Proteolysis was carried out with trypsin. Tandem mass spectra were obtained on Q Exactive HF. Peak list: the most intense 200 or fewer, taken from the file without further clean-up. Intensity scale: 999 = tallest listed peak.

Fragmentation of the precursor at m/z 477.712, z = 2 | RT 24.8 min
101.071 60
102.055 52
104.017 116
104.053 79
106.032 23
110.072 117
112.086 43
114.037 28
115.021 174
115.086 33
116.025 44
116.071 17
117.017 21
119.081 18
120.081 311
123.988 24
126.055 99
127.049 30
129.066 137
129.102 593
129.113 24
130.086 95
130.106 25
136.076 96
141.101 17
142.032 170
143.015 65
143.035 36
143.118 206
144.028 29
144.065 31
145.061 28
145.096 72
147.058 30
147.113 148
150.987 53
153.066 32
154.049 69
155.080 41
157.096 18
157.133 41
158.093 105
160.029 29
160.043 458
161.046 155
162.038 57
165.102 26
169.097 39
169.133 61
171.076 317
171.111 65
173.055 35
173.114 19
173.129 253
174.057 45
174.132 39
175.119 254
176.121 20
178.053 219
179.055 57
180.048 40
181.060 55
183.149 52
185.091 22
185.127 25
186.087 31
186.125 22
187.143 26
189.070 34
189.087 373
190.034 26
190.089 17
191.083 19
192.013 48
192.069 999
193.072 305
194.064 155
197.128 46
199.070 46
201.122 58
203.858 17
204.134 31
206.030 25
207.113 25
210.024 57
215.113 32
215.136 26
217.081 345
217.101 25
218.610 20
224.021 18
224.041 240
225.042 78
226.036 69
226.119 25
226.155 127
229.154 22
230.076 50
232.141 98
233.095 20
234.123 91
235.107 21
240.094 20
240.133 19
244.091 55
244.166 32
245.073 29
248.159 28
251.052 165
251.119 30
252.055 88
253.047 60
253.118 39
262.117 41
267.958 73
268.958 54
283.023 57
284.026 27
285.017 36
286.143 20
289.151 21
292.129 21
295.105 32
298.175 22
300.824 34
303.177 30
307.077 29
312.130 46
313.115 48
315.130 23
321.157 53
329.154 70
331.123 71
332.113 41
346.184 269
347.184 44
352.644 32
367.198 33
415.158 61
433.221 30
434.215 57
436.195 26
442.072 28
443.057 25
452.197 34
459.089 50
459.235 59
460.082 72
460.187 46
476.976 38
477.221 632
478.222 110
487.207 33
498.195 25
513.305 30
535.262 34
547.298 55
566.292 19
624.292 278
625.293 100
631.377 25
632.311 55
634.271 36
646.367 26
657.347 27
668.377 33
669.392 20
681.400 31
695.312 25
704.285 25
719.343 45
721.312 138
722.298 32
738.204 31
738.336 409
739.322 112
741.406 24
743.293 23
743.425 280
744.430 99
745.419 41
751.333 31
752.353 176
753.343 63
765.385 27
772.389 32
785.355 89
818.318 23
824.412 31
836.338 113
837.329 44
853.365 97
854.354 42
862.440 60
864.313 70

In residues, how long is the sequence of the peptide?
Residue count: 8.

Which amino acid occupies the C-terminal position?
R, arginine.

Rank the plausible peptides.
TDNFMNGR
Estimated probability: 90%
Alternative assignments: nothing close

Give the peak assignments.
738.34 y6, 189.09 a2, 217.08 b2, 120.08 immonium F, 624.29 y5, 346.18 y3, 175.12 y1, 721.31 y6-NH3, 836.34 y7-NH3, 158.09 y1-NH3, 625.29 y5 isotope, 232.14 y2, 853.37 y7, 104.05 immonium M, 331.12 b3, 329.15 y3-NH3, 313.12 b3-H2O, 460.19 b4-H2O, 199.07 b2-H2O, 347.18 y3 isotope, 112.09 immonium R-NH3, 215.11 y2-NH3, 129.11 immonium R, 176.12 y1 isotope, 190.09 a2 isotope

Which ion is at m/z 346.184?
The peak at m/z 346.184 comes from y3, that is, the last 3 residues (NGR), charge 1+.

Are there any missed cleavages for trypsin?
No site was missed.

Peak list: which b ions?
b2 and b3.

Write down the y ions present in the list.
y1, y2, y3, y5, y6 and y7.